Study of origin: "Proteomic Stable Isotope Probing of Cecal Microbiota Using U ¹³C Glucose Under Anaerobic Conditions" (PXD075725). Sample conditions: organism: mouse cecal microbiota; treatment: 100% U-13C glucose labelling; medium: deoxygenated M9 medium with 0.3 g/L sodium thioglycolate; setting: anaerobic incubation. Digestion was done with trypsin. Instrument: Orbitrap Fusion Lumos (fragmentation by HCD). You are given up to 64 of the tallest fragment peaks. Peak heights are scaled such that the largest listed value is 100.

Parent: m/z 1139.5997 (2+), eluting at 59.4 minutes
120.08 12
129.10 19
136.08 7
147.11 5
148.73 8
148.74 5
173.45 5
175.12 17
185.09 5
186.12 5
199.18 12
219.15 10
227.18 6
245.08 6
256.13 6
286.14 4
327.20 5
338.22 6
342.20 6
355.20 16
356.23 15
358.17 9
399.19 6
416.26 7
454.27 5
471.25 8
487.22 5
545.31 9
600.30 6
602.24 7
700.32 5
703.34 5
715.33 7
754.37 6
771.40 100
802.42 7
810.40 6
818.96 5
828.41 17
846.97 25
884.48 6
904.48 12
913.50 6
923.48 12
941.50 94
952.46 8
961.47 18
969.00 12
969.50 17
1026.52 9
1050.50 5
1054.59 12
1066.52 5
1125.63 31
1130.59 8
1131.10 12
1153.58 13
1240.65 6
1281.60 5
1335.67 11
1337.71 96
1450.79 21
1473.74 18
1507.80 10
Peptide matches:
  IIDEN(deam)GGKLPDAIGIPEEQLR	98%
Monoisotopic mass: 2277.1852 Da; Precursor mass error: -0.2 ppm; Share of listed intensity explained: 72%; Cleavages seen: 16 of 20
Interpreted peaks: 175.12: y1, 186.12: internal GK, 199.18: a2, 227.18: b2, 245.08: internal DE, 342.20: b3, 356.23: internal GGKL, 358.17: internal N(deam)GGK, 416.26: y3, 454.27: internal KLPD, 545.31: y4, 700.32: b7, 754.37: y6-NH3, 771.40: y6, 810.40: b8-H2O, 828.41: b8, 846.97: y16++, 884.48: y7, 904.48: y17++, 913.50: a9, 923.48: b9-H2O, 941.50: b9, 969.00: y18++, 969.50: y18++ isotope, 1026.52: y19++, 1054.59: y9, 1125.63: y10, 1130.59: precursor-H2O++, 1131.10: precursor-NH3++, 1153.58: b11, 1240.65: y11, 1337.71: b13, 1450.79: y13, 1507.80: b15